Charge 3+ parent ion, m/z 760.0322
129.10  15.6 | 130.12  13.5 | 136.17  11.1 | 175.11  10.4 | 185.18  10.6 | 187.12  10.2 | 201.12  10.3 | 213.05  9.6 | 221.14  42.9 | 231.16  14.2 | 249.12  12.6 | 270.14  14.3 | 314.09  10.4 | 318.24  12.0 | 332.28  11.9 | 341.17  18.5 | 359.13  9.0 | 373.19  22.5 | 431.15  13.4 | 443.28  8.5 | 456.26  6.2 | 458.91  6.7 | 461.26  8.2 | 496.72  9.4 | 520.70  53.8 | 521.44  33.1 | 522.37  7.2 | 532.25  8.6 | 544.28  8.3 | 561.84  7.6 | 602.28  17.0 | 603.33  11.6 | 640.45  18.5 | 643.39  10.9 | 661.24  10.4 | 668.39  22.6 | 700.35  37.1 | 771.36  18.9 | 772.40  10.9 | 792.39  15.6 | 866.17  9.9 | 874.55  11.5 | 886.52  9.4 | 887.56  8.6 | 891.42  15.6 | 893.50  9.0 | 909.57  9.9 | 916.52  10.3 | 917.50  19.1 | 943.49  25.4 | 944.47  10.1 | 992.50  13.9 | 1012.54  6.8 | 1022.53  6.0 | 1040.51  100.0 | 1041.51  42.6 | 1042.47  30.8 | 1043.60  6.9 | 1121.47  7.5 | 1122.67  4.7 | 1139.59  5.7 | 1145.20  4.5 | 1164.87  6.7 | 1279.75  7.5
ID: TFTVTEMVTEVPGDAPTEPEK
Certainty: 0.99
Close rivals: nothing close
PTMs: none
Formula: C99H156N22O37S
Calculated mass: 2277.0722 Da
Precursor mass error: +1.1 ppm
Share of listed intensity explained: 56%
Cleavages seen: 9 of 20
From protein: Immunoglobulin G-binding protein G (spg, P06654)
Protein positions: 347-367
Taxon: Streptococcus sp.
Observed mass: 2277.075 Da
Annotation:
129.10  15.6 = y1-H2O+ | 130.12  13.5 = ? | 136.17  11.1 = ? | 175.11  10.4 = ? | 185.18  10.6 = ? | 187.12  10.2 = y3++ | 201.12  10.3 = ? | 213.05  9.6 = ? | 221.14  42.9 = a2+ | 231.16  14.2 = b2-H2O+ | 249.12  12.6 = b2+ | 270.14  14.3 = ? | 314.09  10.4 = ? | 318.24  12.0 = ? | 332.28  11.9 = ? | 341.17  18.5 = ? | 359.13  9.0 = ? | 373.19  22.5 = y3+ | 431.15  13.4 = b4-H2O+ | 443.28  8.5 = ? | 456.26  6.2 = ? | 458.91  6.7 = ? | 461.26  8.2 = ? | 496.72  9.4 = ? | 520.70  53.8 = y10++ | 521.44  33.1 = ? | 522.37  7.2 = ? | 532.25  8.6 = b5-H2O+ | 544.28  8.3 = ? | 561.84  7.6 = ? | 602.28  17.0 = ? | 603.33  11.6 = y5+ | 640.45  18.5 = ? | 643.39  10.9 = ? | 661.24  10.4 = b6-H2O+ | 668.39  22.6 = b12++ | 700.35  37.1 = y6+ | 771.36  18.9 = y7+ | 772.40  10.9 = y7+ isotope | 792.39  15.6 = b7-H2O+ | 866.17  9.9 = ? | 874.55  11.5 = ? | 886.52  9.4 = y8+ | 887.56  8.6 = ? | 891.42  15.6 = b8-H2O+ | 893.50  9.0 = ? | 909.57  9.9 = b8+ | 916.52  10.3 = ? | 917.50  19.1 = ? | 943.49  25.4 = y9+ | 944.47  10.1 = y9+ isotope | 992.50  13.9 = b9-H2O+ | 1012.54  6.8 = ? | 1022.53  6.0 = y10-H2O+ | 1040.51  100.0 = y10+ | 1041.51  42.6 = y10+ isotope | 1042.47  30.8 = ? | 1043.60  6.9 = ? | 1121.47  7.5 = ? | 1122.67  4.7 = ? | 1139.59  5.7 = ? | 1145.20  4.5 = ? | 1164.87  6.7 = ? | 1279.75  7.5 = ?

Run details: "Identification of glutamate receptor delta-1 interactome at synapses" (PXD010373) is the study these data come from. The sample was prepared from Mus musculus. Sample conditions: strain: Swiss; material: brain synaptic membrane fraction; time: postnatal day 15; extract: immunoprecipitation, on-bead tryptic digest. The digest was prepared with trypsin. Instrument and fragmentation method: Orbitrap Fusion Lumos, HCD. Expect fragment mass errors of up to 0.5 m/z.